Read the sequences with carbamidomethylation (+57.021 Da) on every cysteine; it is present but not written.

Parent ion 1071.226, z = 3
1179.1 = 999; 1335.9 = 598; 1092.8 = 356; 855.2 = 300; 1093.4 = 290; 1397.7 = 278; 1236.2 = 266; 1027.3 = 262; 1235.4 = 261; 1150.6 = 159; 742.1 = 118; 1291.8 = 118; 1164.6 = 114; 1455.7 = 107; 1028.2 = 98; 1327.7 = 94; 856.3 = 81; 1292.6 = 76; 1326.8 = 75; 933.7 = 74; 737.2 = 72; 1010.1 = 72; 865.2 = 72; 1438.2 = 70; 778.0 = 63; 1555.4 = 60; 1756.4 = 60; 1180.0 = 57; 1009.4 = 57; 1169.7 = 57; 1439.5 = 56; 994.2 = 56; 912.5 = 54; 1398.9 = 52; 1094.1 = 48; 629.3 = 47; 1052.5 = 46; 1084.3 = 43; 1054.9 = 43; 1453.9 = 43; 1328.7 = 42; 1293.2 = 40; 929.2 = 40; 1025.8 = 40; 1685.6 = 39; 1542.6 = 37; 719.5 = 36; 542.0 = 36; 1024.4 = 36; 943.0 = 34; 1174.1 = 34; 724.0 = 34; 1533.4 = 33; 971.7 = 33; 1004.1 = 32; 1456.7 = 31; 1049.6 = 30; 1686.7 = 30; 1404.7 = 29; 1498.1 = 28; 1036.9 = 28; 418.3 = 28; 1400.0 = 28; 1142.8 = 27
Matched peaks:
| m/z | ion |
|---|---|
| 418.3 | y4 |
| 542.0 | b5 |
| 629.3 | b6 |
| 737.2 | y7 |
| 742.1 | b7 |
| 778.0 | y14++ |
| 855.2 | b8 |
| 856.3 | b8 iso1 |
| 865.2 | y8 |
| 912.5 | b9 |
| 943.0 | b18++ |
| 1009.4 | b10-H2O |
| 1024.4 | b19++ |
| 1027.3 | b10 |
| 1028.2 | b10 iso1 |
| 1092.8 | y20++ |
| 1150.6 | y21++ |
| 1164.6 | y11 |
| 1174.1 | b22++ |
| 1179.1 | y22++ |
| 1235.4 | y23++ |
| 1291.8 | y24++ |
| 1327.7 | y12 |
| 1328.7 | y12 iso1 |
| 1335.9 | y25++ |
| 1397.7 | b26++ |
| 1455.7 | y13 or b14 |
| 1685.6 | y15 |
| 1686.7 | y15 iso1 |
Leading candidate: IANDKSLIGDPTETAMVQYGLEKGFDLSAK
Estimated confidence: 99%
Mods: none
Intensity explained: 69%
Backbone bonds with an ion: 13 of 29
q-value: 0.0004
Protein match: P-type Ca(2+) transporter (C8U37_10563, A0A2T5IMW7)
Position in protein: 379-408
Protein's organism: Trichococcus patagoniensis
Residues the ladder does not order: I1-K5, P11-A15, V17-Q18, G20-E22, G24-D26, L27-K30

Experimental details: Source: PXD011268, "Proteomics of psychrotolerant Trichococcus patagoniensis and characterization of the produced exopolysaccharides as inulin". Sample source (organism): Trichococcus patagoniensis. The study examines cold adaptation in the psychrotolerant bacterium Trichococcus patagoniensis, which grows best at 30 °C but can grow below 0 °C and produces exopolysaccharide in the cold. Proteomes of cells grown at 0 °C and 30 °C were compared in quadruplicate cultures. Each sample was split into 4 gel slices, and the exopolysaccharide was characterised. Sample details: strain: DSM 18806T; material: cells; treatment: growth at 0 °C; extract: French press lysate, in-gel tryptic digest; fraction: gel slice b. Peptides were produced with trypsin as the protease. Precursors were fragmented using CID; instrument: LTQ Orbitrap. Fragment m/z values are accurate only to about 0.5.